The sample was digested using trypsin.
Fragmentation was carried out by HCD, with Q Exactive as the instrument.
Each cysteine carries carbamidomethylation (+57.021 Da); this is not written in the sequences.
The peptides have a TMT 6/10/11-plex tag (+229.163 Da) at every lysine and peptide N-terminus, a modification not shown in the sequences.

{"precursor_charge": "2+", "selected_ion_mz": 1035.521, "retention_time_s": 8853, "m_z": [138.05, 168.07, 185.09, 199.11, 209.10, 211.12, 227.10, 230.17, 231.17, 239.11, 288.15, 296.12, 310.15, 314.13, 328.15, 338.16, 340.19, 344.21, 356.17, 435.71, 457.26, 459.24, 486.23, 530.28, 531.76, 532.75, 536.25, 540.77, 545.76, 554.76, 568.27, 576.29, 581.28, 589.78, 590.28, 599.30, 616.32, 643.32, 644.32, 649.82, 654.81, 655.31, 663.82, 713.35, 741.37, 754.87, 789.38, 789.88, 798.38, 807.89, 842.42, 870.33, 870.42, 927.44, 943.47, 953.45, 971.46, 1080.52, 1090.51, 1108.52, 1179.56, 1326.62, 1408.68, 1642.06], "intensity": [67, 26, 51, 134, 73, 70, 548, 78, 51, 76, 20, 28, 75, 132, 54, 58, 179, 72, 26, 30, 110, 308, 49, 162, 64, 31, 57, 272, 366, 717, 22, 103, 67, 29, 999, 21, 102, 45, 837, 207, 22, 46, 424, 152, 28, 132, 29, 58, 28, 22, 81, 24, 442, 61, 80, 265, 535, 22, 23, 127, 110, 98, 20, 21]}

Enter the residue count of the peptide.
A total of 17 residues.

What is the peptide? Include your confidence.
NDANPETHAFVTSPEIV, 99%

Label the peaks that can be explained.
b9++ 590.28 | b4+ 644.32 | b8++ 554.76 | int(PE) 227.10 | b7+ 971.46 | b6+ 870.42 | b10++ 663.82 | b8-H2O++ 545.76 | b2+ 459.24 | b7-H2O+ 953.45 | int(PEI) 340.19 | b3+ 530.28 | b11++ 713.35 | int(PE-CO) 199.11 | int(SPE) 314.13 | b12-H2O++ 754.87 | b8+ 1108.52 | b9+ 1179.56 | y4+ 457.26 | a4+ 616.32 | b10+ 1326.62 | a6+ 842.42 | a7+ 943.47 | tag ion 230.17 | int(TH) 239.11 | int(THA) 310.15 | int(HA) 209.10 | b1+ 344.21 | int(TH-CO) 211.12 | b9-H2O++ 581.28 | int(PETHA) 536.25 | int(PET) 328.15 | y2+ 231.17 | int(SP) 185.09 | b5+ 741.37 | b13-H2O++ 798.38 | int(SPE-H2O) 296.12 | int(HAF) 356.17 | b8-H2O+ 1090.51 | a8+ 1080.52 | b10-H2O++ 654.81 | int(VTS) 288.15 | b11-NH3+ 1408.68

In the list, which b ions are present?
b1, b2, b3, b4, b5, b6, b7, b8, b9, b10 and b11.

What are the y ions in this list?
y2 and y4.